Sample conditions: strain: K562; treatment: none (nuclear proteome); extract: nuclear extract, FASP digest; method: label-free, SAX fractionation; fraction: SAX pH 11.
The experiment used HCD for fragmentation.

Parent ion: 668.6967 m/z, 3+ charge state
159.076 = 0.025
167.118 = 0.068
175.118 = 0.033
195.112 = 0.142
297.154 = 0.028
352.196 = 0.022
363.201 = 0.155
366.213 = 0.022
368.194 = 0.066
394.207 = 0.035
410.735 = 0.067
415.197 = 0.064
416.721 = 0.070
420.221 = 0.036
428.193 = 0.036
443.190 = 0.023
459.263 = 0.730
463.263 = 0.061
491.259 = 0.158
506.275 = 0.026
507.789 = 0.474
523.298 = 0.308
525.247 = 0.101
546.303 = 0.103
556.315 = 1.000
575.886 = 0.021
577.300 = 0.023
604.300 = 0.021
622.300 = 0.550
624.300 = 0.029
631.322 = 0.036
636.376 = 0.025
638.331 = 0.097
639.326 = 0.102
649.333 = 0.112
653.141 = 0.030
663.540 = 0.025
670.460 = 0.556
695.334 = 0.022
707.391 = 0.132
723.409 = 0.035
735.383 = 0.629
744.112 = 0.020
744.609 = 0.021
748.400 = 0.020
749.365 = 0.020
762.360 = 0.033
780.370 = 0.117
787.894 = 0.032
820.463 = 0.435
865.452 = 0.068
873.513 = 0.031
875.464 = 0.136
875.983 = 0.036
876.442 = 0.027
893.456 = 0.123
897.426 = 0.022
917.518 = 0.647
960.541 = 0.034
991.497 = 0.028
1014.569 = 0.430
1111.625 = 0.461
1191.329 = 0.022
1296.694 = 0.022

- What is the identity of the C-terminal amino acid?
  That is arginine (R).

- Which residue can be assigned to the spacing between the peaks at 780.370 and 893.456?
  Subtraction gives 113.086, which matches the residue mass of leucine or isoleucine (L/I) (113.084).

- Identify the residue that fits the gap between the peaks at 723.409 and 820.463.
  Peak-to-peak difference 97.054; matches proline (P), residue mass 97.053.

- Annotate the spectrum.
  175.118 -> y1 | 523.298 -> y5 | 636.376 -> y6 | 723.409 -> y7 | 820.463 -> y8 | 410.735 -> y8++ | 917.518 -> y9 | 459.263 -> y9++ | 1014.569 -> y10 | 507.789 -> y10++ | 1111.625 -> y11 | 556.315 -> y11++ | 159.076 -> b2 | 649.333 -> b8 | 780.370 -> b9 | 893.456 -> b10 | 352.196 -> y3-NH3 | 506.275 -> y5-NH3 | 631.322 -> b8-H2O | 762.360 -> b9-H2O | 865.452 -> a10 | 167.118 -> int PP-CO | 195.112 -> int PP | 297.154 -> int PAGA | 363.201 -> int APPP | 394.207 -> int PPAGA | 420.221 -> int PPPAG | 428.193 -> int PAGAM | 491.259 -> int PPPAGA | 525.247 -> int PPAGAM

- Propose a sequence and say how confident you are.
  SAPPPAGAMIPPPPSLPGPPR (high)

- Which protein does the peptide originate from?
  U1 small nuclear ribonucleoprotein C (SNRPC, P09234), residues 68 to 88.